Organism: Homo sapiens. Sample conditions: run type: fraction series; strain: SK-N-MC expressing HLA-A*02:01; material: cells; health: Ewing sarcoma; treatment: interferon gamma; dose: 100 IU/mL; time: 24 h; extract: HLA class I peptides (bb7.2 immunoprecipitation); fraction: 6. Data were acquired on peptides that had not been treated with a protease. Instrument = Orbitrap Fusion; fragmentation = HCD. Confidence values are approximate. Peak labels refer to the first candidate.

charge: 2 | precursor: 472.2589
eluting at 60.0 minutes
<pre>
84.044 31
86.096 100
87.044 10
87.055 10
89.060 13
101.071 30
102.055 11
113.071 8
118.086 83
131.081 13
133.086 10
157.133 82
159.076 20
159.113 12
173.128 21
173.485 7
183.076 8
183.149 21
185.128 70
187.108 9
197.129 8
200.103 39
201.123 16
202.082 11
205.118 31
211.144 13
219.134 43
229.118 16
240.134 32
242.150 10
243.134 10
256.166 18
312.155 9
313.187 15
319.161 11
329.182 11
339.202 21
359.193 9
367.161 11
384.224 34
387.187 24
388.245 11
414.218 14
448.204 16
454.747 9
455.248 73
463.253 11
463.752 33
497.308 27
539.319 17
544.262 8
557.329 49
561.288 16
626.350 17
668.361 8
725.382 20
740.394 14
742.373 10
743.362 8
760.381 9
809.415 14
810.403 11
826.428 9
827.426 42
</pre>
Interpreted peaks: 118.086: y1 +V, 219.134: y2 +T, 557.329: y5 +PLQ, 159.076: b2 +GT, 387.187: b4 +VE, 725.382: b7 +PLQ, 826.428: b8 +T, 201.123: y2-18, 329.182: y3-18, 539.319: y5-18, 668.361: y6-18, 240.134: b3-18, 131.081: a2, 359.193: a4, 463.253: precursor-18^2, 339.202: internal PLQ, 84.044: imm(E-18), 86.096: imm(L/I), 101.071: imm(Q), 102.055: imm(E)
Best candidate: GTVEPLQTV (98%)
Mods: none | Molecular formula: C41H70N10O15 | Calculated mass: 942.5022 Da | Mass error: +1.1 ppm | Bond coverage: 4 of 8 | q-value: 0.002 | Source protein: Protein archease (ZBTB8OS, Q8IWT0) | Observed mass: 942.503 Da | Order not fixed by the main ion series: G1-T2, V3-E4, P5-Q7